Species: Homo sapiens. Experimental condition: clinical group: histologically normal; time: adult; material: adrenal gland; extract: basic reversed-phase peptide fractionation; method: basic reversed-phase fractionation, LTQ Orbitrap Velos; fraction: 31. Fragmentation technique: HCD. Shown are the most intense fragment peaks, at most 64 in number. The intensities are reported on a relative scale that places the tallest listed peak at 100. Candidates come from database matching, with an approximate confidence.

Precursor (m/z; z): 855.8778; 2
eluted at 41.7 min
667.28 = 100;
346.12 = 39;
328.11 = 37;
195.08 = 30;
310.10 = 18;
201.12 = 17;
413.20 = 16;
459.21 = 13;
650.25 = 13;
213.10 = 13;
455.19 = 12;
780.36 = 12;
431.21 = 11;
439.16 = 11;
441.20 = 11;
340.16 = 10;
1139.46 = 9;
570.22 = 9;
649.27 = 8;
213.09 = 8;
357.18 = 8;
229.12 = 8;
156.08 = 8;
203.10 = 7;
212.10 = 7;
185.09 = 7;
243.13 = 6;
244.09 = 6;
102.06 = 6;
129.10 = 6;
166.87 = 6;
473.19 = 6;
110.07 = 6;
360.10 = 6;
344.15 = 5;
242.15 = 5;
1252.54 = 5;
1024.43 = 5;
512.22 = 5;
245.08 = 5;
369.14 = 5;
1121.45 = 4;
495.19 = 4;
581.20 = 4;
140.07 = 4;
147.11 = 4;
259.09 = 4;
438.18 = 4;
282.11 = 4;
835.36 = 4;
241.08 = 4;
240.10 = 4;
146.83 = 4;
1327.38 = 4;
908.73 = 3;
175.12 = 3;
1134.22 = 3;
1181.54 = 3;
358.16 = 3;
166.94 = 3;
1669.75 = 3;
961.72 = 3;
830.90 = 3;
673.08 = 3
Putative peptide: ETDILDDELPNQDGH (confident)
Elemental formula: C70H107N19O31; Precursor mass error: +1.8 ppm; Explained intensity: 70%; Protein: Tensin-1 (TNS1, Q9HBL0); Protein positions: 622-636; Species: Homo sapiens
Identified fragments:
| m/z | ion |
|---|---|
| 102.06 | a1 |
| 110.07 | imm H |
| 156.08 | y1 |
| 201.12 | DI-CO internal |
| 203.10 | a2 |
| 212.10 | PN internal |
| 213.09 | b2-H2O |
| 213.10 | y2 |
| 229.12 | DI internal |
| 243.13 | EL internal |
| 244.09 | QD internal |
| 245.08 | DE internal |
| 328.11 | b3-H2O |
| 340.16 | PNQ internal |
| 344.15 | LDD internal |
| 346.12 | b3 |
| 358.16 | DEL internal |
| 360.10 | DDE internal |
| 431.21 | a4 |
| 439.16 | y4-NH3 |
| 441.20 | b4-H2O |
| 455.19 | PNQD internal |
| 459.21 | b4 |
| 473.19 | LDDE internal |
| 570.22 | y5 |
| 649.27 | y6-H2O |
| 650.25 | y6-NH3 |
| 667.28 | y6 |
| 780.36 | y7 |
| 1024.43 | y9 |
| 1121.45 | y10-H2O |
| 1139.46 | y10 |
| 1252.54 | y11 |